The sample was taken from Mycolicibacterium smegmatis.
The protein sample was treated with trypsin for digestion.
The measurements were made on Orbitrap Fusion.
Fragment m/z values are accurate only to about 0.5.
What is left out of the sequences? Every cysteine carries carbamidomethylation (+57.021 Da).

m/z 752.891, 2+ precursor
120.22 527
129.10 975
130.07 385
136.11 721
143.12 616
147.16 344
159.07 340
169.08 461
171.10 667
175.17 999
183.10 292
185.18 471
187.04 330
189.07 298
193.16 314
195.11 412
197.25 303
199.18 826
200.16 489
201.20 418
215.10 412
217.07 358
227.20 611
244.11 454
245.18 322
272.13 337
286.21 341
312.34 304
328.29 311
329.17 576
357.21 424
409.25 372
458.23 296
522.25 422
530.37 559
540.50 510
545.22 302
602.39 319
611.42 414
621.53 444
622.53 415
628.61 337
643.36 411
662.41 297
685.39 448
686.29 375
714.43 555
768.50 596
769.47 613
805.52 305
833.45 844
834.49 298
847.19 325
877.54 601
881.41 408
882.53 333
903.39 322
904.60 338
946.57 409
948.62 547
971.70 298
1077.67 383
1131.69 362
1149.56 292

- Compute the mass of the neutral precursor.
  With 1.00728 as the proton mass, (m/z − 1.00728) × 2 = 1503.767 Da.

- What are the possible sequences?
  AVDAAEAYAIGLANR
Estimated probability: 99%

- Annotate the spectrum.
  Imm-Y (136.11), a2 (143.12), b2 (171.10), y1 (175.17), b3 (286.21), b4 (357.21), y5 (530.37), y6 (643.36), y7 (714.43), y8 (877.54), y9 (948.62), y10 (1077.67)

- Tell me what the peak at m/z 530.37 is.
  m/z 530.37 is y5: the last 5 residues (GLANR), charge 1+.

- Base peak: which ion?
  The ion y1 gives the peak at m/z 175.17; it corresponds to the last residue (R), charge 1+.

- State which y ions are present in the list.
  y1, y5, y6, y7, y8, y9 and y10.

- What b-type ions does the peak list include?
  b2, b3 and b4.